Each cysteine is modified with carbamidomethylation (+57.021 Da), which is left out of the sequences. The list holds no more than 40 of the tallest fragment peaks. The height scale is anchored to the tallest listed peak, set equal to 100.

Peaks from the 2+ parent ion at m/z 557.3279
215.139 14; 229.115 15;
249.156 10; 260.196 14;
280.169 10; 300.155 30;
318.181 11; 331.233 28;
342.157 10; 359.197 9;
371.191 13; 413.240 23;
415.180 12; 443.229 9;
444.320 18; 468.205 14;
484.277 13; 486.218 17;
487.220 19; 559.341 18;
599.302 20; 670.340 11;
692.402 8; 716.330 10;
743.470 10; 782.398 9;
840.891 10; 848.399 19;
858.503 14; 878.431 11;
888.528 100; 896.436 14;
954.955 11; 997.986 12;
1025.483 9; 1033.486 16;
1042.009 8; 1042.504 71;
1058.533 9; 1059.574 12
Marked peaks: 260.196 (y2), 331.233 (y3), 444.320 (y4), 559.341 (y5), 743.470 (y7), 858.503 (y8), 371.191 (b4), 670.340 (b7)
Candidate peptides: {"ALADALDIALK": "firm, 99%"}
Formula: C50H88N12O16
Monoisotopic mass: 1112.6441 Da
Precursor error: -2.6 ppm
Observed mass: 1112.641 Da
Residues whose order the peaks leave open: A1-A3, A5-L6, L10-K11

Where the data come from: The sample was obtained from Arabidopsis thaliana. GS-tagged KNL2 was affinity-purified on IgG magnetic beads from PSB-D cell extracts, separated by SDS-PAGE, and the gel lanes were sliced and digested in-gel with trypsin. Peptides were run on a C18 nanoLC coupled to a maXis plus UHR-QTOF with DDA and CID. Proteolytic enzyme: trypsin. MS/MS acquired on maXis.